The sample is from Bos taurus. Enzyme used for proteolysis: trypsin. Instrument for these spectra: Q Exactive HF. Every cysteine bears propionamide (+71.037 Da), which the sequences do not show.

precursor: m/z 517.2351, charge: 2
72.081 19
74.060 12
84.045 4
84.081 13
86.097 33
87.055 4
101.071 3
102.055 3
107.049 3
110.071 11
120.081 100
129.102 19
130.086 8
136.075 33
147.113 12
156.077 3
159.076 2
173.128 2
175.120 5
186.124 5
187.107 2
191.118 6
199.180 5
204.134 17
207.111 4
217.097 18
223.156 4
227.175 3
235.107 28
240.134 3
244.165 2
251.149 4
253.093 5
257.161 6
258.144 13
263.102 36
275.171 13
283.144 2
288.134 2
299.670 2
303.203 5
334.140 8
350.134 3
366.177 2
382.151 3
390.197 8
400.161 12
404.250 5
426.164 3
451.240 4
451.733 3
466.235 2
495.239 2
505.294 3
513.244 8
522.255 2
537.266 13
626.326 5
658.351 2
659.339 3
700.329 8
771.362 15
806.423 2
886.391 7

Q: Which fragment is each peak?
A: 147.11 is y1 | 275.17 is y2 | 390.20 is y3 | 537.27 is y4 | 700.33 is y5 | 771.36 is y6 | 886.39 is y7 | 263.10 is b2 | 334.14 is b3 | 129.10 is y1-H2O | 130.09 is y1-NH3 | 257.16 is y2-H2O | 258.14 is y2-NH3 | 235.11 is a2 | 350.13 is internal-DAY | 426.16 is internal-YFD | 84.05 is immonium Q-NH3 | 84.08 is immonium K-NH3 | 101.07 is immonium Q | 120.08 is immonium F | 136.08 is immonium Y

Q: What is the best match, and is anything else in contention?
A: FDAYFDQK
Estimated probability: 0.99

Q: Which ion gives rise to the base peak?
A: The peak at m/z 120.081 is immonium F: the immonium ion of phenylalanine.

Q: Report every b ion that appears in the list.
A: b2 and b3.

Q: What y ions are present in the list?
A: y1, y2, y3, y4, y5, y6 and y7.